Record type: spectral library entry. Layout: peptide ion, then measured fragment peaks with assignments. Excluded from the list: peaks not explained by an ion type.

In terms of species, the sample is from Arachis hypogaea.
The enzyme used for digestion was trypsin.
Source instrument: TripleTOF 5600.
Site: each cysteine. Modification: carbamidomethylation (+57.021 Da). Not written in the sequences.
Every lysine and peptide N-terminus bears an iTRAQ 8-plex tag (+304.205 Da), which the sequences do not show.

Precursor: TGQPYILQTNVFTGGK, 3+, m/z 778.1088
216.098 82 int. TN
233.130 144 int. PY-CO
242.149 65 int. LQ
261.125 95 int. PY
305.211 63 intact tag
374.205 56 int. PYI
406.259 77 b1
451.319 118 y1
463.285 110 b2
508.340 88 y2
563.347 93 a3
565.361 231 y3
591.340 999 b3
666.411 245 y4
688.389 114 b4
813.479 303 y5
823.463 96 a5
851.460 405 b5
964.541 49 b6
1077.620 159 b7
Confidence in the match: very high

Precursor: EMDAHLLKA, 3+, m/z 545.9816
110.070 999 imm. H
209.102 123 int. AH
305.215 105 intact tag
434.255 383 b1
522.351 195 y2
565.287 69 b2
635.431 148 y3
680.325 626 b3
748.531 85 y4
751.357 645 b4
860.418 93 a5
888.427 243 b5
Confidence in the match: very high

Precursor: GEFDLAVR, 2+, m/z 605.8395
175.117 187 y1
257.162 44 y2-NH3
305.210 63 intact tag
458.305 232 y4
491.283 38 b2
720.402 61 y6
753.375 145 b4
849.462 44 y7
866.469 46 b5
937.490 52 b6
1210.671 999 precursor
Confidence in the match: very high